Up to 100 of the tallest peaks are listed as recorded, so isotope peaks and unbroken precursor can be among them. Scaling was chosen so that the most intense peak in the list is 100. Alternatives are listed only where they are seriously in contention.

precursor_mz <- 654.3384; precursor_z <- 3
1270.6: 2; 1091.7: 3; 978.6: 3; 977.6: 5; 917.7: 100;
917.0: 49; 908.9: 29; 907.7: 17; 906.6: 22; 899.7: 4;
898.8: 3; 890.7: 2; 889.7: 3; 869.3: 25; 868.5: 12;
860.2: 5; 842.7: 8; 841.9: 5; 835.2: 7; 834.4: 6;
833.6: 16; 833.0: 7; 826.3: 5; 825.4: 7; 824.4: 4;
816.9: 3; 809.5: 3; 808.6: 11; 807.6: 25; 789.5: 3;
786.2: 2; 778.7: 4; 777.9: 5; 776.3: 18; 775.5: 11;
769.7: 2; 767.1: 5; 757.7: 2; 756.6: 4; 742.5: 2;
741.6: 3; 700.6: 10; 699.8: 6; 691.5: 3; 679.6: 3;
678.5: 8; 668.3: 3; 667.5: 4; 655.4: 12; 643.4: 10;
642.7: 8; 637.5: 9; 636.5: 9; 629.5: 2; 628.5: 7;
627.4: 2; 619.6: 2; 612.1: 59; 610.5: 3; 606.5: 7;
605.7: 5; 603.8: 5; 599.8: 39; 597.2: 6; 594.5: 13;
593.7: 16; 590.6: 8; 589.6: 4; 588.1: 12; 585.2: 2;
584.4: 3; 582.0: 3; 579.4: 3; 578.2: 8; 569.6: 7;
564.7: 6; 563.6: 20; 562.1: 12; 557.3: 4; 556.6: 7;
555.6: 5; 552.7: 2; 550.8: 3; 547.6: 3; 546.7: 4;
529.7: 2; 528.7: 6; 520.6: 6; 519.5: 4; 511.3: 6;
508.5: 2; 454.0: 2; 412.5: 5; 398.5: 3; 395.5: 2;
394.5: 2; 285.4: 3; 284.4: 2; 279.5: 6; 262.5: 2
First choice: KPADSEKNNAVEDRKLF
Certainty: secure, 99%
Molecular formula: C84H137N25O29
Calculated mass: 1960.0014 Da
Mass error: -4.1 ppm
Intensity explained: 32%
Bonds covered: 11 of 16
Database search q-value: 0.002
Protein match: CUGBP Elav-like family member 1 (CELF1, Q92879)
Specificity: one end was not made by the enzyme
Annotation: y4+ at 563.6; y5+ at 678.5; y6+ at 807.6; y7+ at 906.6; y8+ at 977.6; y9+ at 1091.7; y11++ at 667.5; y13++ at 775.5; y15++ at 868.5; y16++ at 917.0; y16+++ at 612.1; b6+ at 628.5; b7+ at 756.6; b11++ at 578.2; b12++ at 642.7; y6-H2O+ at 789.5; y4+ isotope at 564.7; b6+ isotope at 629.5; y5+ isotope at 679.6; b7+ isotope at 757.7; y6+ isotope at 808.6; y8+ isotope at 978.6

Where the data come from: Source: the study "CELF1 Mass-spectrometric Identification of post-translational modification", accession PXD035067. organism=Homo sapiens. GFP-trap immunoprecipitation of GFP-CELF1, SDS-PAGE gel excision (50-120 kDa), trypsin or chymotrypsin digestion; nano-LC C18 45 min gradient, Orbitrap Fusion Lumos DDA top 30, CID ion trap MS/MS; Mascot search with phospho and GlyGly modifications. Conditions of this sample: strain: MCF-10A; material: cells, GFP-CELF1 immunoprecipitate gel band; genotype: overexpression of GFP-tagged wild-type CELF1; extract: chymotrypsin digest. Digest: chymotrypsin. The fragmentation method was CID, and the measurements were made on Orbitrap Fusion Lumos. Expect fragment mass errors of up to 0.5 m/z.